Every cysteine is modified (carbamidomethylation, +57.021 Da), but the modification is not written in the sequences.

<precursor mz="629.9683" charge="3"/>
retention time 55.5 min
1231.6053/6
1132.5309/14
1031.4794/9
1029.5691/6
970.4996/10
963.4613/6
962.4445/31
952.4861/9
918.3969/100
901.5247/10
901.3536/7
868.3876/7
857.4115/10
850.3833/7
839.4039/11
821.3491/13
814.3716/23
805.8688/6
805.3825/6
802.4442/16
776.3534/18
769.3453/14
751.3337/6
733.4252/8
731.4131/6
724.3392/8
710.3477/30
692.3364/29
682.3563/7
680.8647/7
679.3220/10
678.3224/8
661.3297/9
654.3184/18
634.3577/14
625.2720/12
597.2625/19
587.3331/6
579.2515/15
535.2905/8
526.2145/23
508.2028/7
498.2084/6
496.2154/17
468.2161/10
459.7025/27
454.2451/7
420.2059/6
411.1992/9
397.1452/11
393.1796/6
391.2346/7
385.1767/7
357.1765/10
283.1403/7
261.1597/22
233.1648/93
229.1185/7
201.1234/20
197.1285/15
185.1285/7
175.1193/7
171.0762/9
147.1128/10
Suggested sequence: FLSN[+0.9840]GHVTIPGQQDKDM
Match confidence: very high
Modified residues: deamidation on N4; Theoretical neutral mass: 1886.8833 Da; Precursor error: -0.1 ppm; Protein match: Myosin-9 (MYH9, P35579); Protein positions: 302-318; Residues the ladder does not order: F1-L2, S3-H6, G11-Q13, K15-M17
Peaks accounted for: 918.3969: y8; 233.1648: a2; 459.7025: y8(2+); 814.3716: y15(2+); 261.1597: b2; 201.1234: internal LS; 654.3184: internal PGQQDK; 1132.5309: y10; 821.3491: y7; 839.4039: b8-H2O; 397.1452: internal SN[+0.9840]GH; 970.4996: b9; 857.4115: b8; 952.4861: b9-H2O; 411.1992: internal PGQQ; 1031.4794: y9; 508.2028: y4; 283.1403: internal PGQ; 393.1796: y3; 1231.6053: y11; 420.2059: b8-H2O(2+)

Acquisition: Species sampled: Homo sapiens. Conditions of this sample: material: lung tissue; clinical group: lung adenocarcinoma tumor; method: nanoLC-MS/MS, Q Exactive Plus, data-dependent, label-free. Which fragmentation method? HCD.